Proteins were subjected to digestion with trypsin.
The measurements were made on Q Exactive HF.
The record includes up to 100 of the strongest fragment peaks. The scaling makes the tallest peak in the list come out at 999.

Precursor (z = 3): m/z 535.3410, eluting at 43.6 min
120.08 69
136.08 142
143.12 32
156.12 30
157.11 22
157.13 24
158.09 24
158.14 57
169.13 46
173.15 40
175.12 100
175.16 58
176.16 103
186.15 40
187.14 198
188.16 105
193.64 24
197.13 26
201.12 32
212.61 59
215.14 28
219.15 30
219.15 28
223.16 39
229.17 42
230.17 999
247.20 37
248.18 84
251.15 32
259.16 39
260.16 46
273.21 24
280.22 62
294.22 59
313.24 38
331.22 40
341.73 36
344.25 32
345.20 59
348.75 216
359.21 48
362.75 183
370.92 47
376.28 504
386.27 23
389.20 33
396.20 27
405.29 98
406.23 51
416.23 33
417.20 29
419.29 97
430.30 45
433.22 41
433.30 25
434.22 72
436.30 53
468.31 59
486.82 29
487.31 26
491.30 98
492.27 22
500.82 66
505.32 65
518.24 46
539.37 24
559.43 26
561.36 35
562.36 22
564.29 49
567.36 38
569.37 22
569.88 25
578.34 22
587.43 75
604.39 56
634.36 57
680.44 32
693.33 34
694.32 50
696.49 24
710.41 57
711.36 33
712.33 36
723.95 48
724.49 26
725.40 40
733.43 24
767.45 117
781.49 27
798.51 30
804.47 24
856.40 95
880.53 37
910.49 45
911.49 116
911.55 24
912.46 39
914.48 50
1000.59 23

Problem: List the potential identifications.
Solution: [TMT6plex]-K[TMT6plex]HIYIDK[TMT6plex]
Match confidence: almost certain
Alternative assignments: none

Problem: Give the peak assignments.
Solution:
- 136.08: immonium Y
- 230.17: intact tag
- 294.22: b1²⁺
- 362.75: b2²⁺
- 376.28: y1
- 419.29: b3²⁺
- 491.30: y2
- 500.82: b4²⁺
- 559.43: a1
- 587.43: b1
- 604.39: y3
- 696.49: a2
- 724.49: b2
- 767.45: y4
- 880.53: y5

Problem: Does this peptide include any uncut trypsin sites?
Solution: n = 1; after K1.

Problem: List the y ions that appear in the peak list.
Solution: y1, y2, y3, y4 and y5.

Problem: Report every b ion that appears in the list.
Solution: b1, b2, b3 and b4.